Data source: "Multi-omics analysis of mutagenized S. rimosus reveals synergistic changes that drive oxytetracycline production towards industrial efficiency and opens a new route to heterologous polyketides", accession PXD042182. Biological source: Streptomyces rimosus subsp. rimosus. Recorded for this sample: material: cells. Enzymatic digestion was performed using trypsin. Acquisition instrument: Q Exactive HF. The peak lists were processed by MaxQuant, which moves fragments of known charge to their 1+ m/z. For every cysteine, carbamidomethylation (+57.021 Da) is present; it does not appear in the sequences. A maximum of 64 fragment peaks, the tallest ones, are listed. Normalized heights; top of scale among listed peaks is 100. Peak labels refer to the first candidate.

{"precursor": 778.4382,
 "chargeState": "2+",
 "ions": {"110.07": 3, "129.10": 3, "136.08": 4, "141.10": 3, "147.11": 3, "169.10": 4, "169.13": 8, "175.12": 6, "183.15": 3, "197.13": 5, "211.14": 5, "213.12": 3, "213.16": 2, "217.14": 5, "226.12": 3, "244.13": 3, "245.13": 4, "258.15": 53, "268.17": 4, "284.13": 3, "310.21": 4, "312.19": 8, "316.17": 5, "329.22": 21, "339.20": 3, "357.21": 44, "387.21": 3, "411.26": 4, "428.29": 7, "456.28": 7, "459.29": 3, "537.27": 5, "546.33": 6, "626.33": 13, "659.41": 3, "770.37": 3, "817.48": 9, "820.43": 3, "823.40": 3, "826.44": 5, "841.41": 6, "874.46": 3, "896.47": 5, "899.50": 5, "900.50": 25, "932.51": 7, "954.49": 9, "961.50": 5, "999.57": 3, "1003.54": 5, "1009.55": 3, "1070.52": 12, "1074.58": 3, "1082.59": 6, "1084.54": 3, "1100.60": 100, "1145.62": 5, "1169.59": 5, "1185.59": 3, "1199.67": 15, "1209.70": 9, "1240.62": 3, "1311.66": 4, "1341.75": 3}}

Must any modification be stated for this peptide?
The answer is no.

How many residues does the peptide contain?
Length: 17 residues.

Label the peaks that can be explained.
y1+ +K at 147.11; y5+ at 459.29; y6+ +S at 546.33; y7+ +L at 659.41; y9+ +GT at 817.48; y10+ +D at 932.51; y11+ +A at 1003.54; y12+ +P at 1100.60; y13+ +V at 1199.67; b3+ +SGL at 258.15; b4+ +V at 357.21; b5+ +V at 456.28; y1-H2O+ at 129.10; y12-H2O+ at 1082.59; b4-H2O+ at 339.20; a4+ at 329.22; a5+ at 428.29; internal-PA-CO at 141.10; internal-PA at 169.10; internal-VP-CO at 169.13; internal-VP at 197.13; internal-LV at 213.16; internal-VPA at 268.17; internal-PAD at 284.13

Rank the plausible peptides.
SGLVVPADGTLSGAALK 99%

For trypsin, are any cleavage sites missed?
Missed sites: 0.